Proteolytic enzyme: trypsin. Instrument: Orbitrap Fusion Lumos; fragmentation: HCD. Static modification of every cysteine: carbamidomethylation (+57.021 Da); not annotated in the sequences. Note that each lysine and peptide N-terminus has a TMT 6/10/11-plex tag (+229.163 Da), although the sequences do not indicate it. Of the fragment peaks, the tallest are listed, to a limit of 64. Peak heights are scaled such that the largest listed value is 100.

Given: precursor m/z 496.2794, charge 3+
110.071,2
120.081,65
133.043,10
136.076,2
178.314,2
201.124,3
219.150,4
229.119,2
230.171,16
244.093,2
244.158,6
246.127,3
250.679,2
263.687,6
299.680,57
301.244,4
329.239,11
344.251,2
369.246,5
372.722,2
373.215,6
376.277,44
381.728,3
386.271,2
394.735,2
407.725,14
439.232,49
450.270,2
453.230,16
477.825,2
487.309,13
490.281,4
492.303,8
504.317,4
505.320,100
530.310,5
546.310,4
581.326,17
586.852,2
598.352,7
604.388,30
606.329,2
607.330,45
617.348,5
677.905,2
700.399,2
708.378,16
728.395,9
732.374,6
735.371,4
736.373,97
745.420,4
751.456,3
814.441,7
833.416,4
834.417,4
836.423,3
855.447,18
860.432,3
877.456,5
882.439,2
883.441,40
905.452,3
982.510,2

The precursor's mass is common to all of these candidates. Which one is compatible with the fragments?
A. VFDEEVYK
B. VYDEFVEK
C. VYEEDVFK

Choose B, VYDEFVEK. Ion types: b and y; matched: 2 for A, 10 for B and 3 for C.

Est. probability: 0.99
Peaks accounted for:
120.081,imm. F
136.076,imm. Y
201.124,internal VE-CO
229.119,internal VE
230.171,tag ion
244.158,y2-H2O 2+
301.244,a1
329.239,b1
376.277,y1
487.309,y2-H2O
490.281,p-H2O 3+
492.303,b2
505.320,y2
604.388,y3
607.330,b3
708.378,a4
736.373,b4
751.456,y4
855.447,a5
883.441,b5
982.510,b6